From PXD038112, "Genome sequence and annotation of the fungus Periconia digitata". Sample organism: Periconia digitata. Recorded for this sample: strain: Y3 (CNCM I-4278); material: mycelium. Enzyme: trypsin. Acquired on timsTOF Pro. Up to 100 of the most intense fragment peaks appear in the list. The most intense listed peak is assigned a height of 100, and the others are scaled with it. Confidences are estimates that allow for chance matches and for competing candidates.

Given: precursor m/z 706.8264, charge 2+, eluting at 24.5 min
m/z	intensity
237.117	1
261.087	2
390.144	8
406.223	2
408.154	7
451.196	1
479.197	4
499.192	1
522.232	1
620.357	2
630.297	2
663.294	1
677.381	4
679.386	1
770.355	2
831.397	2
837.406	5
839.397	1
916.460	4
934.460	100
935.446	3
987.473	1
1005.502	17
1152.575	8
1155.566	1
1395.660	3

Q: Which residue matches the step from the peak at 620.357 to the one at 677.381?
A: Peak-to-peak difference 57.024; matches glycine (G), residue mass 57.021.

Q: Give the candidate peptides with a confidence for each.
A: EMFAPC[Carbamidomethyl]GTITSAK, probability 99%

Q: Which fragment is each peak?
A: 406.223 is y4; 620.357 is y6 +TI; 677.381 is y7 +G; 837.406 is y8 +C[Carbamidomethyl]; 934.460 is y9 +P; 1005.502 is y10 +A; 1152.575 is y11 +F; 261.087 is b2 +EM; 408.154 is b3 +F; 479.197 is b4 +A; 916.460 is y9-18; 987.473 is y10-18; 390.144 is b3-18; 451.196 is a4

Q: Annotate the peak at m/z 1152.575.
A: m/z 1152.575 is labelled y11, which refers to the last 11 residues (FAPCGTITSAK), charge 1+.

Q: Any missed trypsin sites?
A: None were missed.

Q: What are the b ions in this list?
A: b2, b3 and b4.